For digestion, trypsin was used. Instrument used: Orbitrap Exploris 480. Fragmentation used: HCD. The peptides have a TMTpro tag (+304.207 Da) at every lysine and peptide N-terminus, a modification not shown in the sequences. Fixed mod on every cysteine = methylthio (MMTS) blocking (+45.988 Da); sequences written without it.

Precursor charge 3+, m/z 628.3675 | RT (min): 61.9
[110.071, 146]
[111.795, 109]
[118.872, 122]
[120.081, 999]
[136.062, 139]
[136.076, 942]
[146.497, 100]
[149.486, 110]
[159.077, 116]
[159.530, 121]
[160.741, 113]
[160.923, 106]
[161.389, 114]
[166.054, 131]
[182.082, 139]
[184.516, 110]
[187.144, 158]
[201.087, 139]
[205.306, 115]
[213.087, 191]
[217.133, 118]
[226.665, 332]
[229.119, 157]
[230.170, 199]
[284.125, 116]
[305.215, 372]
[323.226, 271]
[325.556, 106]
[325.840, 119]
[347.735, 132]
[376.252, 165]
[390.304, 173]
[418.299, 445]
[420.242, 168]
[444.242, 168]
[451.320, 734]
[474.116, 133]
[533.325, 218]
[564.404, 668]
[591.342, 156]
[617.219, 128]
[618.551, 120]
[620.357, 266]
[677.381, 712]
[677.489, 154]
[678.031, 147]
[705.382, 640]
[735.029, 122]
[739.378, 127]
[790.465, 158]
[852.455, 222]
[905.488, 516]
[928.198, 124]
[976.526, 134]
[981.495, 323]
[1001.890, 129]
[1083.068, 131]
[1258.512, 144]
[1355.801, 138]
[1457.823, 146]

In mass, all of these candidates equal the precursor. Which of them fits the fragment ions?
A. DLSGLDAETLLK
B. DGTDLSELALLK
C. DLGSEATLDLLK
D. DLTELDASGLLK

The answer is A.

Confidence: very high, 99%
Identified fragments: 305.215 (whole tag), 420.242 (b1), 451.320 (y1), 533.325 (b2), 564.404 (y2), 620.357 (b3), 677.381 (b4), 677.489 (y3), 790.465 (b5), 905.488 (b6), 976.526 (b7)